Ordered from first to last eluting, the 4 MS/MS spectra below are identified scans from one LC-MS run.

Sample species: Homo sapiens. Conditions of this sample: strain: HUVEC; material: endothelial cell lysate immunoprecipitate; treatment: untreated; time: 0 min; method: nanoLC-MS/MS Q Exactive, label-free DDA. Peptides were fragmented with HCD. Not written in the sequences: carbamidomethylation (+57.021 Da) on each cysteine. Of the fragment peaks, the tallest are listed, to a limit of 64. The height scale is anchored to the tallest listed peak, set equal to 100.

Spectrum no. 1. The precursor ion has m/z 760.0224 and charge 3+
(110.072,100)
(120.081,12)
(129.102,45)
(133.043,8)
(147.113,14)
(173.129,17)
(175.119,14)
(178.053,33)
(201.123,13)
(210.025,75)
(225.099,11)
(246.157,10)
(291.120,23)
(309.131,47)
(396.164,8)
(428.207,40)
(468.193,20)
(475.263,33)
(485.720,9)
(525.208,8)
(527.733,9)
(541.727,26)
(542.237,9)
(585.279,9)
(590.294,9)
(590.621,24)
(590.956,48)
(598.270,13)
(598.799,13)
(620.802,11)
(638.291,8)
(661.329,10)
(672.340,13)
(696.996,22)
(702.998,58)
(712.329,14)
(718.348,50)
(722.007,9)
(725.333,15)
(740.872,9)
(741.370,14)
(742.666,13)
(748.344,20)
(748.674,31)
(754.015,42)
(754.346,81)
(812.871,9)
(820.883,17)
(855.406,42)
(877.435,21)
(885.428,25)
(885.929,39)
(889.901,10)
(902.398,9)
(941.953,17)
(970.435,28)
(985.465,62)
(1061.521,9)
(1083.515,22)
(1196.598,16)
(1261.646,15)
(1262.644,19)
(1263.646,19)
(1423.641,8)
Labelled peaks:
m/z 175.119: y1 +R
m/z 475.263: y4 +VNS
m/z 590.294: y5 +D
m/z 661.329: y6 +A
m/z 718.348: y7 +G
m/z 855.406: y8 +H
m/z 428.207: y8^2
m/z 970.435: y9 +D
m/z 485.720: y9^2
m/z 1083.515: y10 +L
m/z 1196.598: y11 +L
m/z 598.799: y11^2
m/z 672.340: y12^2 +F
m/z 740.872: y13^2 +H
m/z 820.883: y14^2 +C
m/z 877.435: y15^2 +I
m/z 941.953: y16^2 +E
m/z 985.465: y17^2 +S
m/z 702.998: y18^3 +H
m/z 722.007: y19^3 +G
m/z 309.131: b3 +NGH
m/z 396.164: b4 +S
m/z 525.208: b5 +E
m/z 638.291: b6 +I
m/z 468.193: b8^2 +CH
m/z 541.727: b9^2 +F
m/z 598.270: b10^2 +L
m/z 1423.641: b12 +LD
m/z 712.329: b12^2
m/z 902.398: b16^2
m/z 291.120: b3-18
m/z 754.015: precursor-18^3
m/z 754.346: precursor-17^3
m/z 225.099: HS internal
m/z 110.072: imm H
m/z 120.081: imm F
m/z 133.043: imm C(cam)
m/z 741.370: y13^2 M+1
Top hit: NGHSEICHFLLDHGADVNSR
How sure: secure, 99%
Alternatives: none
Measured neutral mass: 2277.045 Da

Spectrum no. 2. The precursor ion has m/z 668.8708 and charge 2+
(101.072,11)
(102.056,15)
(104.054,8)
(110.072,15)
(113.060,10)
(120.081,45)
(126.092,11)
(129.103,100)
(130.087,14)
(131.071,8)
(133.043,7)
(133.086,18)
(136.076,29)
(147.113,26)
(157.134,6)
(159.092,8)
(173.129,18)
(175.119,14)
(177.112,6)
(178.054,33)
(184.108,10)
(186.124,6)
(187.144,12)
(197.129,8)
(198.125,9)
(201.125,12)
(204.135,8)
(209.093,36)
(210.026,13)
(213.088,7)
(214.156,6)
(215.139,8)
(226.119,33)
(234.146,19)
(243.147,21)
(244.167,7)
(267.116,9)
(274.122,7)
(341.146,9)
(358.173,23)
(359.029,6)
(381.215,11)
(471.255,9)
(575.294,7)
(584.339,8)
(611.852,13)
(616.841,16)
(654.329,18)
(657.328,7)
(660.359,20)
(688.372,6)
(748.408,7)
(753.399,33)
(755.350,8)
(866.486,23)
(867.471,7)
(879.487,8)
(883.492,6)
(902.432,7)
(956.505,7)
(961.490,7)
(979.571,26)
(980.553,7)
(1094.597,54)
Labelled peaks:
m/z 147.113: y1 +K
m/z 234.146: y2 +S
m/z 381.215: y3 +F
m/z 654.329: y5 +CL
m/z 753.399: y6 +V
m/z 866.486: y7 +I
m/z 979.571: y8 +L
m/z 1094.597: y9 +D
m/z 611.852: y10^2 +K
m/z 243.147: b2 +NK
m/z 358.173: b3 +D
m/z 471.255: b4 +L
m/z 584.339: b5 +I
m/z 129.103: y1-18
m/z 130.087: y1-17
m/z 226.119: b2-17
m/z 341.146: b3-17
m/z 660.359: precursor-17^2
m/z 274.122: CL internal
m/z 120.081: imm F
m/z 133.043: imm C(cam)
Top hit: NKDLIVCLFSK
How sure: secure, 99%
Alternatives: none
Measured neutral mass: 1335.727 Da

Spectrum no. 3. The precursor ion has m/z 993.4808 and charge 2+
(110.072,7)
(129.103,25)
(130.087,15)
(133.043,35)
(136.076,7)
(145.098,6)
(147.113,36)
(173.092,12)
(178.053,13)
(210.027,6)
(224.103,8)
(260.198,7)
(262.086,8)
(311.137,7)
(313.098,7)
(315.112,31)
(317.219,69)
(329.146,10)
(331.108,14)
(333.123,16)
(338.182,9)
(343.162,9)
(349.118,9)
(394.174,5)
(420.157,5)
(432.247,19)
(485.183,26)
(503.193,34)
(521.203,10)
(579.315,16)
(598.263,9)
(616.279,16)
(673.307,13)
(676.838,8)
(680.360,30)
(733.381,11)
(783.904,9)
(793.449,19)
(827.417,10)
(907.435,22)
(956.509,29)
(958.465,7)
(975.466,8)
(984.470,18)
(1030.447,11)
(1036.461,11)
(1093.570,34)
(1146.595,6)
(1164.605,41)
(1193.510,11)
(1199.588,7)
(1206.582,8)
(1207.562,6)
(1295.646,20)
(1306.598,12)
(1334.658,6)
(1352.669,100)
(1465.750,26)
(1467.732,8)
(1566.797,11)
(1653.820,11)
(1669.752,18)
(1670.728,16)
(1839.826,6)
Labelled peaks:
m/z 147.113: y1 +K
m/z 260.198: y2 +L
m/z 317.219: y3 +G
m/z 432.247: y4 +D
m/z 579.315: y5 +F
m/z 680.360: y6 +T
m/z 793.449: y7 +L
m/z 956.509: y8 +Y
m/z 1093.570: y9 +H
m/z 1164.605: y10 +A
m/z 1295.646: y11 +M
m/z 1352.669: y12 +G
m/z 676.838: y12^2
m/z 1465.750: y13 +I
m/z 733.381: y13^2
m/z 1566.797: y14 +T
m/z 783.904: y14^2
m/z 1653.820: y15 +S
m/z 827.417: y15^2
m/z 907.435: y16^2 +C
m/z 173.092: b2 +AT
m/z 333.123: b3 +C
m/z 420.157: b4 +S
m/z 521.203: b5 +T
m/z 1030.447: b10
m/z 1193.510: b11 +Y
m/z 1306.598: b12 +L
m/z 129.103: y1-18
m/z 130.087: y1-17
m/z 1146.595: y10-18
m/z 1334.658: y12-18
m/z 315.112: b3-18
m/z 503.193: b5-18
m/z 616.279: b6-18
m/z 145.098: a2
m/z 984.470: precursor-18^2
m/z 262.086: TC internal
m/z 331.108: TCS-18 internal
m/z 349.118: TCS internal
m/z 110.072: imm H
m/z 133.043: imm C(cam)
m/z 136.076: imm Y
Top hit: ATCSTIGMAHYLTFDGLK
How sure: secure, 99%
Alternatives: none
Measured neutral mass: 1984.947 Da

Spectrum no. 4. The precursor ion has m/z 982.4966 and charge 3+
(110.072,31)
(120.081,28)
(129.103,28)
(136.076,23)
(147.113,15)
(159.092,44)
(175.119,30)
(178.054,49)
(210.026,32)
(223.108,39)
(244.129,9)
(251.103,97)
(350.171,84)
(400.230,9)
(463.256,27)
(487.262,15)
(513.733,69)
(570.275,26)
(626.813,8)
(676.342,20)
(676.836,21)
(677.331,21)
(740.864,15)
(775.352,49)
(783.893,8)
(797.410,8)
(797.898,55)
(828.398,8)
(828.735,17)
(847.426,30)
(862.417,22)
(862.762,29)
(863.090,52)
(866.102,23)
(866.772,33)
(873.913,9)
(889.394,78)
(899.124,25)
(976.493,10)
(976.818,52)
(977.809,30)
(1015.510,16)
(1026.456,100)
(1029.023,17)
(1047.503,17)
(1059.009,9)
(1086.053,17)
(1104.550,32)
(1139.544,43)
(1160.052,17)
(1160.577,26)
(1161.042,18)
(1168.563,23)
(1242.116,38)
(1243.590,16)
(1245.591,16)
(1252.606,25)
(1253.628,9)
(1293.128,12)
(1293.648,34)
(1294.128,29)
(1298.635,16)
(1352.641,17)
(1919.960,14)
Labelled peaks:
m/z 175.119: y1 +R
m/z 400.230: y4 +PGA
m/z 487.262: y5 +S
m/z 775.352: y8 +GAC
m/z 889.394: y9 +N
m/z 1026.456: y10 +H
m/z 513.733: y10^2
m/z 1139.544: y11 +L
m/z 570.275: y11^2
m/z 1252.606: y12 +I
m/z 626.813: y12^2
m/z 676.342: y13^2 +V
m/z 740.864: y14^2 +E
m/z 797.410: y15^2 +L
m/z 1047.503: y19^2
m/z 1104.550: y20^2 +N
m/z 1168.563: y21^2 +Q
m/z 1242.116: y22^2 +F
m/z 1298.635: y23^2 +L
m/z 866.102: y23^3
m/z 899.124: y24^3 +V
m/z 251.103: b2 +SY
m/z 350.171: b3 +V
m/z 463.256: b4 +L
m/z 1352.641: b11
m/z 676.836: b11^2
m/z 797.898: b13^2 +LE
m/z 847.426: b14^2 +V
m/z 1029.023: b17^2 +ILH
m/z 1086.053: b18^2 +N
m/z 1160.052: y21-17^2
m/z 223.108: a2
m/z 976.493: precursor-18^3
m/z 976.818: precursor-17^3
m/z 110.072: imm H
m/z 120.081: imm F
m/z 136.076: imm Y
Top hit: SYVLFQNKEQDLEVILHNGACSPGAR
How sure: secure, 99%
Alternatives: none
Measured neutral mass: 2944.468 Da